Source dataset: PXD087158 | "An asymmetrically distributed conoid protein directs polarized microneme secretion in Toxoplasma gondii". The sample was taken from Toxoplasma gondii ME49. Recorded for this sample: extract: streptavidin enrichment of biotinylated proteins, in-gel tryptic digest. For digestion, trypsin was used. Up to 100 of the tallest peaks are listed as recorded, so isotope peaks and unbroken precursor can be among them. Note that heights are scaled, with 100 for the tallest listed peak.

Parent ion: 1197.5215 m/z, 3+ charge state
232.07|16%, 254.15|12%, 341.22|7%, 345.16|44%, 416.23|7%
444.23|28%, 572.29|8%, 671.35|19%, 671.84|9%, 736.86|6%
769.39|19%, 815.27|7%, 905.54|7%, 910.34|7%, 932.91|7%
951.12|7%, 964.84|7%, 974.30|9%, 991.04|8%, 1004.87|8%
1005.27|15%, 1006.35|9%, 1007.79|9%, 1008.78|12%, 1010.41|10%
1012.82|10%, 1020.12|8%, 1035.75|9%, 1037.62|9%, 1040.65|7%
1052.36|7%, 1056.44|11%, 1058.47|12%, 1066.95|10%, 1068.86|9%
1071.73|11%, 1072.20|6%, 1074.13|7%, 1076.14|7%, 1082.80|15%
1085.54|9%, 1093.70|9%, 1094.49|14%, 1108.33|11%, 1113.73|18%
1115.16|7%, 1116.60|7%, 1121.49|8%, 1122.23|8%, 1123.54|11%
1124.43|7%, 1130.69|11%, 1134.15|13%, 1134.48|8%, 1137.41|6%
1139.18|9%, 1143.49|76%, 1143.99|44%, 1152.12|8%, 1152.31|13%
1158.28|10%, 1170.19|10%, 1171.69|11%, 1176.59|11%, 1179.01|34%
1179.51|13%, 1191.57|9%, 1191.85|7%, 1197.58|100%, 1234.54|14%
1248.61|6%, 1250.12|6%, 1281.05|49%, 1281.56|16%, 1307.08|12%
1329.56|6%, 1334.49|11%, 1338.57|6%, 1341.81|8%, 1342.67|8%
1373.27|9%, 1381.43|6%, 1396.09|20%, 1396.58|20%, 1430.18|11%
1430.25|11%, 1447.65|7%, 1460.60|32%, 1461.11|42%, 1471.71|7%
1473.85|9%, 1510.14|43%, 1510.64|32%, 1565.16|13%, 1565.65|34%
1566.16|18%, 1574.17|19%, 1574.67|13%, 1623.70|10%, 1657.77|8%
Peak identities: 769.39 = y9, 1085.54 = y13, 1342.67 = y15 +KE, 671.84 = y15 2+, 1471.71 = y16 +E, 1657.77 = y18 +AD, 1143.49 = y24 2+, 1179.01 = y25 2+ +A, 1281.05 = y27 2+ +GF, 1338.57 = y28 2+ +D, 1396.09 = y29 2+ +D, 1460.60 = y30 2+ +E, 1510.14 = y31 2+ +V, 1574.17 = y32 2+ +Q, 1623.70 = y33 2+ +V, 1082.80 = y33 3+, 232.07 = b2 +AC[Carbamidomethyl], 345.16 = b3 +L, 444.23 = b4 +V, 572.29 = b5 +Q, 671.35 = b6 +V, 1234.54 = b11, 1329.56 = y28-H2O 2+, 1565.16 = y32-H2O 2+, 1565.65 = y32-NH3 2+, 416.23 = a4, 1191.85 = p-NH3 3+, 341.22 = internal LVQ, 1143.99 = y24 2+ 13C, 1179.51 = y25 2+ 13C, 1281.56 = y27 2+ 13C, 1396.58 = y29 2+ 13C, 1461.11 = y30 2+ 13C, 1510.64 = y31 2+ 13C, 1566.16 = y32-NH3 2+ 13C, 1574.67 = y32 2+ 13C
Shortlist: {"AC[Carbamidomethyl]LVQVEDDGFAPDADDDADEKETGSAPGGGPAASR": "strong"}
Mods: carbamidomethylation on C2
Elemental formula: C146H224N42O62S
Error: +1.1 ppm
Bond coverage: 15 of 35
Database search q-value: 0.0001
Source protein: Uncharacterized protein (TGME49_203780, S8GE26)
Position in protein: 929-964
Residues whose order the peaks leave open: A1-C2, G10-F11, P13-D18, A19-D20, K22-E23, T24-A27, P28-R36